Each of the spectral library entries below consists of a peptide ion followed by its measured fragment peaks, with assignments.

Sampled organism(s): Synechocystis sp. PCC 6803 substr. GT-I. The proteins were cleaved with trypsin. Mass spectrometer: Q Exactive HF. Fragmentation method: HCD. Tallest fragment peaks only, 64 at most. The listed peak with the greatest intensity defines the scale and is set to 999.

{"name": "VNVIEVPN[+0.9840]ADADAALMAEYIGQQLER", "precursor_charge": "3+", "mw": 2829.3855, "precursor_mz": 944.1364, "ions": [[214.1189, 244, "b2"], [243.1335, 59, "internal IE"], [244.0928, 65], [313.1870, 332, "b3"], [327.2020, 52, "internal NVI"], [332.1270, 62, "internal MAE"], [342.2027, 83, "internal VIE"], [399.1501, 80, "internal PN[+0.9840]AD"], [417.2455, 98, "y3"], [426.2708, 92, "b4"], [441.2705, 50, "internal VIEV"], [442.2295, 76], [456.2455, 106, "internal NVIE"], [528.3057, 61], [538.2869, 56, "b5-NH3"], [541.2975, 92], [545.3050, 150, "y4"], [555.3141, 278, "b5"], [584.2299, 51], [585.2153, 177, "internal PN[+0.9840]ADAD"], [619.7969, 48], [626.3885, 46, "a6"], [637.3541, 91, "b6-NH3"], [654.3828, 333, "b6"], [655.3167, 99], [655.3780, 122], [656.2543, 86], [673.3633, 192, "y5"], [690.8360, 184], [713.3610, 57, "y6-NH3"], [727.2903, 187], [730.3842, 999, "y6"], [747.3803, 73], [840.3721, 151], [843.4677, 442, "y7"], [919.7742, 50], [923.5756, 66], [934.5821, 46], [936.5731, 72], [936.9838, 68], [937.1824, 73], [939.0855, 69], [939.3350, 75], [939.9880, 107], [940.1765, 88], [940.3845, 187], [940.5819, 143], [940.7799, 77], [940.9789, 56], [971.4131, 88], [1006.5328, 458, "y8"], [1042.4471, 105], [1089.0139, 426, "y20(2+)"], [1096.5065, 56], [1135.5750, 347, "y9"], [1171.4957, 184], [1206.6118, 466, "y10"], [1309.6229, 59, "b13"], [1334.5601, 65], [1337.6537, 319, "y11"], [1380.6652, 231, "b14"], [1450.7339, 119, "y12"], [1493.7517, 79, "b15"], [1521.7758, 58, "y13"]]}
Match probability: 0.90

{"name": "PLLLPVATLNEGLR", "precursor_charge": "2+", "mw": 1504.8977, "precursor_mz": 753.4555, "ions": [[123.9886, 11], [129.1024, 10], [169.1336, 20, "internal PV-CO"], [175.1192, 15, "y1"], [183.1493, 177, "a2"], [197.1287, 16, "internal PV"], [199.1810, 20, "internal LL-CO"], [204.1345, 33], [210.0256, 142], [211.1444, 427, "b2"], [211.3488, 12], [212.0410, 17], [227.1753, 24, "internal LL"], [285.0398, 13], [324.2282, 640, "b3"], [345.2247, 22, "y3"], [351.2029, 51], [381.2336, 14], [394.2414, 16], [409.3173, 101, "a4"], [436.7686, 11], [437.3123, 101, "b4"], [449.7753, 14], [462.7837, 11], [464.2862, 20], [518.3179, 21], [534.3650, 11, "b5"], [535.3038, 53, "y10(2+)"], [579.3143, 27], [588.3109, 14, "y5"], [591.8470, 12, "y11(2+)"], [616.3785, 10], [658.9039, 20], [668.4124, 11], [692.3979, 41], [701.4312, 17], [710.4345, 17], [743.9539, 12], [744.4570, 16, "precursor-H2O(2+)"], [744.9584, 18, "precursor-H2O(2+) iso1"], [802.4419, 41, "y7"], [805.4841, 12], [873.4794, 69, "y8"], [972.5493, 41, "y9"], [976.5475, 18], [1051.5922, 16, "y10-H2O"], [1052.5765, 25, "y10-NH3"], [1069.6008, 999, "y10"], [1077.5941, 24], [1182.6852, 117, "y11"], [1295.6265, 13], [1295.7734, 76, "y12"], [1408.8579, 10, "y13"]]}
Match probability: 0.99